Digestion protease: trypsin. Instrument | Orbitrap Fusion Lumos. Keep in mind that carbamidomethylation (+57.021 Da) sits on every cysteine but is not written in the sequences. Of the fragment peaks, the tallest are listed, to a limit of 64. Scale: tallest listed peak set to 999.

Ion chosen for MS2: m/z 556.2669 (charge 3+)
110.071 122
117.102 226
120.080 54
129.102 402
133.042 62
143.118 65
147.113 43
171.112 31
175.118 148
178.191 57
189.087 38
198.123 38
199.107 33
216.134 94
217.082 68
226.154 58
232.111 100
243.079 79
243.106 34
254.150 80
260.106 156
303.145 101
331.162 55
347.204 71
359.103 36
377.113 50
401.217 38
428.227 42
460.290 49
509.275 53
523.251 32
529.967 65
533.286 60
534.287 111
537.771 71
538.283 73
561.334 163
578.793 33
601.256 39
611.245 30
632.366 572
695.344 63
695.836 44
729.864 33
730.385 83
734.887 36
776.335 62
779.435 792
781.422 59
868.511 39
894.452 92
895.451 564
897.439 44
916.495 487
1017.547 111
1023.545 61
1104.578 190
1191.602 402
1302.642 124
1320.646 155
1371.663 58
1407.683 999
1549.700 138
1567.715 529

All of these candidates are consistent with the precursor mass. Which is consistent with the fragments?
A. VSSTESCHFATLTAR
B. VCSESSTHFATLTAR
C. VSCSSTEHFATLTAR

(B)
Matching the b and y ions to the spectrum gives 8 for A, 15 for B and 9 for C.

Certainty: confident
Fragment annotation: 175.118 y1 | 347.204 y3 | 460.290 y4 | 561.334 y5 | 632.366 y6 | 779.435 y7 | 916.495 y8 | 1017.547 y9 | 509.275 y9++ | 1104.578 y10 | 1191.602 y11 | 1320.646 y12 | 1407.683 y13 | 1567.715 y14 | 260.106 b2 | 1302.642 y12-H2O | 695.344 y13-H2O++ | 695.836 y13-NH3++ | 1549.700 y14-H2O | 232.111 a2 | 189.087 internal ST | 217.082 internal SE | 359.103 internal CSE-H2O | 377.113 internal CSE | 110.071 H immonium | 120.080 F immonium | 133.042 C(cam) immonium